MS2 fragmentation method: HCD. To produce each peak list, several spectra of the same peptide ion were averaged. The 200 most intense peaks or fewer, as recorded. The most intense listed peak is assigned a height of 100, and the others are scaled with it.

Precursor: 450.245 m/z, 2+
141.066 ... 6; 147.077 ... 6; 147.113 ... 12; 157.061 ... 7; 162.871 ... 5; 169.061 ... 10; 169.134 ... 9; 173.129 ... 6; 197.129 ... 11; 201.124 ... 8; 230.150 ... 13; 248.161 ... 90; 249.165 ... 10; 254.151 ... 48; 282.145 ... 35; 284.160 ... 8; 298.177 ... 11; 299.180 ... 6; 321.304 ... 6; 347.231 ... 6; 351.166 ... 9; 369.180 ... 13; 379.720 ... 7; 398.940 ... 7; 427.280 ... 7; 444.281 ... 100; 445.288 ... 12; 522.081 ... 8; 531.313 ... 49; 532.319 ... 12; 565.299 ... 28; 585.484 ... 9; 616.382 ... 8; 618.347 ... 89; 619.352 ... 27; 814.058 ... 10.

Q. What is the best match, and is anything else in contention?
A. Q(pyro)GLSSPVTK (confidence 0.99)

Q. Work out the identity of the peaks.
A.
444.28	y(4)
248.16	y(2)
618.35	y(6)
531.31	y(5)
254.15	a(3)
282.15	b(3)
619.35	y(6) M+1
230.15	y(2)-H2O
369.18	b(4)
532.32	y(5) M+1
147.11	y(1)
445.29	y(4) M+1
197.13	internal PV
298.18	internal PVT
169.06	b(2)
249.17	y(2) M+1
351.17	b(4)-H2O
169.13	internal PV-CO
201.12	internal LS
284.16	internal SPV
347.23	y(3)
173.13	internal LS-CO
141.07	a(2)